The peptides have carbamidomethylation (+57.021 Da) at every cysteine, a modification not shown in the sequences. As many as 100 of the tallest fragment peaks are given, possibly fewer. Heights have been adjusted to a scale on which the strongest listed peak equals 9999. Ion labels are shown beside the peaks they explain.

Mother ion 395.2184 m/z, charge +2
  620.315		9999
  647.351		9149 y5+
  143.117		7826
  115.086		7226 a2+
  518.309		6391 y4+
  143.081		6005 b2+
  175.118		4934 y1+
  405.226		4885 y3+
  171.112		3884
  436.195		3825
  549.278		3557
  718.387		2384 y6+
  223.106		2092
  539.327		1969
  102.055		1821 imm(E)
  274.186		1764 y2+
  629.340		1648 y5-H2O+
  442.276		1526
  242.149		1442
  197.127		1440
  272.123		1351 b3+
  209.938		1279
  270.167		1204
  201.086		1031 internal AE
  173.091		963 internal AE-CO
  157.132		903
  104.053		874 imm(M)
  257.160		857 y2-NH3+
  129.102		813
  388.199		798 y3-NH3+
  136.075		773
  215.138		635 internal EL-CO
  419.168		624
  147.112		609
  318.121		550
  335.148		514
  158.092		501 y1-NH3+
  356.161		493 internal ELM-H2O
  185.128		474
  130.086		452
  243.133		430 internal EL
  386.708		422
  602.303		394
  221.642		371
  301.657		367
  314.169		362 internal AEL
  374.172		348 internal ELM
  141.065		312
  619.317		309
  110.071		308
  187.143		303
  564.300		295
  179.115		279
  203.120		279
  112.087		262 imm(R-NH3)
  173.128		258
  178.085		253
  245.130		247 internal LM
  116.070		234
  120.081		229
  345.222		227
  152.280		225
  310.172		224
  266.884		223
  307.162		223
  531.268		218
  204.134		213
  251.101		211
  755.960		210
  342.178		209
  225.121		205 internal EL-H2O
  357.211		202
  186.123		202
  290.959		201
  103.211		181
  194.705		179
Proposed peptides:
1. AAELMVR 0.99
Theoretical neutral mass: 788.4215 Da; Intensity explained: 51%; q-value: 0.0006; Protein: Tropomodulin-1-like (LOC116299878, A0A6P8IEN3); Residues: 335-341; Order taken from the database: none

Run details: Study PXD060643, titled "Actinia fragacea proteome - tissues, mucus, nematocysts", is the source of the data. The biological material was derived from Actinia fragacea. Digestion enzyme: trypsin. Analysis was carried out on Q Exactive HF.